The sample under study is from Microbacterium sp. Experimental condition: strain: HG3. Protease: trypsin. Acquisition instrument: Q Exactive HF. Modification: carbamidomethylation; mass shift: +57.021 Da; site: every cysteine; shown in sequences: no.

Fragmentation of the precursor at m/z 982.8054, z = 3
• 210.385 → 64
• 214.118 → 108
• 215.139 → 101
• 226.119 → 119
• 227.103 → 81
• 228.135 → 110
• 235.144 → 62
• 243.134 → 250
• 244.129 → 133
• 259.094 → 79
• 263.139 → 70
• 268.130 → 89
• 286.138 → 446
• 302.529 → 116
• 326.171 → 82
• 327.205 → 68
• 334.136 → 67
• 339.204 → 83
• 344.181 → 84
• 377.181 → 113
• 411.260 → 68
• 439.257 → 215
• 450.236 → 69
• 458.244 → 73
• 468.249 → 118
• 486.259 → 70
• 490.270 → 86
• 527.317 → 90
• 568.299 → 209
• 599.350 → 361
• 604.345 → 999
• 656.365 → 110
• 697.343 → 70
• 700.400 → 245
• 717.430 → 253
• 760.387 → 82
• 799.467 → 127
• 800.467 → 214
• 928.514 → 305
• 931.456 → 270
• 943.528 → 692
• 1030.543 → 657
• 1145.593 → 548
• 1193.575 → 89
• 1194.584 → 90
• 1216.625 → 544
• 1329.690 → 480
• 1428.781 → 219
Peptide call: (-17.03)-QLTLEESLEFARDDECVEVTPEVVR
How sure: 0.90
Formula: C126H200N32O47S
Error: -0.7 ppm
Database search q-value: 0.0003
Assigned peaks:
b3	326.17
a4	411.26
b4	439.26
b5	568.30
y5	599.35
b6	697.34
y6	700.40
y7	799.47
y8	928.51